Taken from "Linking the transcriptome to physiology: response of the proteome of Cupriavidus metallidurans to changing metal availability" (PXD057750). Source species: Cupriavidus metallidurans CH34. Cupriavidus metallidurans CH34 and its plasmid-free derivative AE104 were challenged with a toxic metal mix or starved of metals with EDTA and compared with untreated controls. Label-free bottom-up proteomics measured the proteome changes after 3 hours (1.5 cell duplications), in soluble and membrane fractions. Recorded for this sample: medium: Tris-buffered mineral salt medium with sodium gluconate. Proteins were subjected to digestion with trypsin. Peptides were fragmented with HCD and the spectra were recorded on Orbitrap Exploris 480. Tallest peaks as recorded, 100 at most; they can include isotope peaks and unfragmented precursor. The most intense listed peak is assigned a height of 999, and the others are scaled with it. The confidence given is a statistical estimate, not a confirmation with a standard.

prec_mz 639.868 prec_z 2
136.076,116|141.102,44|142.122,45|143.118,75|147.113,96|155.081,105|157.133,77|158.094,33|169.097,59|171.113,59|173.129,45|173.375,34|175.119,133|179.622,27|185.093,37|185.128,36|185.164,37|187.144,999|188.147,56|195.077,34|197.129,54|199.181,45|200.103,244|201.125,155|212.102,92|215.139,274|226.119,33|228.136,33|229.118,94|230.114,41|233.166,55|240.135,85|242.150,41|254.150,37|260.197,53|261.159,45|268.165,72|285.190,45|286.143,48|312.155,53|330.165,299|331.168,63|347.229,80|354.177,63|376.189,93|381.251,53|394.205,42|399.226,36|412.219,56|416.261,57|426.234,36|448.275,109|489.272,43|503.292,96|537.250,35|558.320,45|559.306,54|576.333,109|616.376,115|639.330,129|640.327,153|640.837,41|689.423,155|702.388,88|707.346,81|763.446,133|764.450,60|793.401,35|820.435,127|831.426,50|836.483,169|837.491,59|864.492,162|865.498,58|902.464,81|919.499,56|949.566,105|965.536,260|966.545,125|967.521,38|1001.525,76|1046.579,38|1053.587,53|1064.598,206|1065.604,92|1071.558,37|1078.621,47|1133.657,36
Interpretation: TLDLFLQTSLK (confidence 0.99)
Monoisotopic mass: 1277.7231 Da
Intensity explained: 49%
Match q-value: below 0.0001
Protein match: Bifunctional chorismate mutase/prephenate dehydratase (pheA, Q1LQH4)
Position in protein: 181-191
Organism: Cupriavidus metallidurans
Identified fragments:
m/z 147.113: y1
m/z 173.129: internal-SL-28
m/z 187.144: a2
m/z 188.147: a2 13C
m/z 197.129: b2-18
m/z 201.125: internal-SL
m/z 212.102: internal-QT-18
m/z 215.139: b2
m/z 229.118: internal-LD
m/z 230.114: internal-QT
m/z 233.166: internal-LF-28
m/z 242.150: internal-LQ
m/z 260.197: y2
m/z 261.159: internal-LF
m/z 312.155: b3-18
m/z 330.165: b3
m/z 331.168: b3 13C
m/z 347.229: y3
m/z 376.189: internal-DLF
m/z 448.275: y4
m/z 489.272: internal-LDLF
m/z 558.320: y5-18
m/z 559.306: y5-17
m/z 576.333: y5
m/z 689.423: y6
m/z 836.483: y7
m/z 837.491: y7 13C
m/z 949.566: y8
m/z 1001.525: b9-18
m/z 1046.579: y9-18
m/z 1064.598: y9
m/z 1065.604: y9 13C
Probable second peptide in the scan: HVGDQVALVVAESLQQAR (3+, m/z 640.68): y1 175.119, y6 702.388, b7 707.346, b8 820.435, y7 831.426, y8 902.464, b9 919.499